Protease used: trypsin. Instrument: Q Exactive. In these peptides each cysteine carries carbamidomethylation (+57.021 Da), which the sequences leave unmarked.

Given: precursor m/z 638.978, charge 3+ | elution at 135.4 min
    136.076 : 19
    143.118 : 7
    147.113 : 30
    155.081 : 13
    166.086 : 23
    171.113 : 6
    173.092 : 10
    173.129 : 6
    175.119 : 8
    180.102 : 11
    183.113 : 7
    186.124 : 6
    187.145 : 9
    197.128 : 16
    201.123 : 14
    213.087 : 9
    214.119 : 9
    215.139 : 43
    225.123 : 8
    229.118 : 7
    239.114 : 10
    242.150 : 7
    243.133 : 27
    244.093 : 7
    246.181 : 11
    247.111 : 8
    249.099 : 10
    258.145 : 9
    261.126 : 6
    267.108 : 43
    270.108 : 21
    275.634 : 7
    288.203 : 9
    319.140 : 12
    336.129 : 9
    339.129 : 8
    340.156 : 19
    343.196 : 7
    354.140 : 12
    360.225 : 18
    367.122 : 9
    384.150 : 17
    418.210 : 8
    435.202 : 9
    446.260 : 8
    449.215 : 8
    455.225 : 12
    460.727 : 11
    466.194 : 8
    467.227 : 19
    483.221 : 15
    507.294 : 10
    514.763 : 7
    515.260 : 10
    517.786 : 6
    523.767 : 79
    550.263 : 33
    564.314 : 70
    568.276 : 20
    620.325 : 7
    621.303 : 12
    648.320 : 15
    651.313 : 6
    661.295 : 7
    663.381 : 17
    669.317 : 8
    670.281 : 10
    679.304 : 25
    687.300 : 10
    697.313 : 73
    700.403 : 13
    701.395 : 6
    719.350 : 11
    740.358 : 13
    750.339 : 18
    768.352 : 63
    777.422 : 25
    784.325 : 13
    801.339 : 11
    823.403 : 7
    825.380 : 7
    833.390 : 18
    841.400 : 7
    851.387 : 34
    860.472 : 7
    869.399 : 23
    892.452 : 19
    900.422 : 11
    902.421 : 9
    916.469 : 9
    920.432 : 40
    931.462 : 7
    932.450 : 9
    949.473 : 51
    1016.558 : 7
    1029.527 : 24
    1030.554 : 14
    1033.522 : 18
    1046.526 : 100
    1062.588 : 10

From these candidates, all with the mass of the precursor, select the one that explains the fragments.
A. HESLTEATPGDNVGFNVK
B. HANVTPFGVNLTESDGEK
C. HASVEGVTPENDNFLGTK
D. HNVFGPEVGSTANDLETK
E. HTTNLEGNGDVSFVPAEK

A
Series b and y, matched ions: 19 for A, 3 for B, 1 for C, 2 for D and 4 for E.

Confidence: confident
Ion assignments: 147.113 y1; 155.081 internal-PG; 173.092 internal-AT; 173.129 internal-SL-CO; 183.113 internal-SL-H2O; 186.124 internal-NV-CO; 187.145 internal-LT-CO; 197.128 internal-LT-H2O; 201.123 internal-SL; 214.119 internal-NV; 215.139 internal-LT; 239.114 a2; 246.181 y2; 249.099 b2-H2O; 267.108 b2; 270.108 internal-PGD; 275.634 b5-H2O++; 319.140 internal-GFN; 336.129 b3-H2O; 340.156 b6-H2O++; 343.196 y3-NH3; 354.140 b3; 360.225 y3; 384.150 internal-PGDN; 418.210 internal-NVGF; 435.202 b8++; 449.215 b4-H2O; 467.227 b4; 483.221 internal-PGDNV; 507.294 y4; 514.763 y10-H2O++; 523.767 y10++; 550.263 b5-H2O; 564.314 y5; 568.276 b5; 663.381 y6; 669.317 a6; 679.304 b6-H2O; 697.313 b6; 740.358 a7; 750.339 b7-H2O; 768.352 b7; 777.422 y7; 841.400 a8; 851.387 b8-H2O; 869.399 b8; 892.452 y8; 931.462 y9-H2O; 932.450 y9-NH3; 949.473 y9; 1046.526 y10